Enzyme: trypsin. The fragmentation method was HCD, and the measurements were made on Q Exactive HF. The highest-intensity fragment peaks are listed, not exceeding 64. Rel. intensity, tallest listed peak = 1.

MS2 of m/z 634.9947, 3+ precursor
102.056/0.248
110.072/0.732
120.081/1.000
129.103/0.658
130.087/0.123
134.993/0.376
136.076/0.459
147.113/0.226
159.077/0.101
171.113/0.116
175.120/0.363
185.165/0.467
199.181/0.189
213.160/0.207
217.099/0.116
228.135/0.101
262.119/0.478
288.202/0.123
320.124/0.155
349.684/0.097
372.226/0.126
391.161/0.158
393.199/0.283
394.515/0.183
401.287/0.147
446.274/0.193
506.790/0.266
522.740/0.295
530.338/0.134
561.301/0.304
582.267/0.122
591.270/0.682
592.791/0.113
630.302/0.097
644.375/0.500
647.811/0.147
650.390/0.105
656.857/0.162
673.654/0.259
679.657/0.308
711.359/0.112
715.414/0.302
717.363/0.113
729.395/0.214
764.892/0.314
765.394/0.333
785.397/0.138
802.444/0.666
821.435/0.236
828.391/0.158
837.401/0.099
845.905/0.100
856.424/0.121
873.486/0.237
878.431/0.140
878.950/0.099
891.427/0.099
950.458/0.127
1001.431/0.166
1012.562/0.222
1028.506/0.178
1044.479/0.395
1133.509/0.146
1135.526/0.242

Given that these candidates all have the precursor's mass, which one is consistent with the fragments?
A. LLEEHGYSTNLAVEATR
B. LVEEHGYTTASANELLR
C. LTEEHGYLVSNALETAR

Option: B; peptide: LVEEHGYTTASANELLR. Series b and y, matched ions: 2 for A, 12 for B and 1 for C.

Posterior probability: 99%
Fragment annotation:
175.120: y1
288.202: y2
401.287: y3
530.338: y4
644.375: y5
715.414: y6
802.444: y7
873.486: y8
845.905: y15++
213.160: b2
828.391: b7
630.302: b12++
837.401: y15-NH3++
856.424: b16-NH3++
185.165: a2
102.056: immonium E
110.072: immonium H
136.076: immonium Y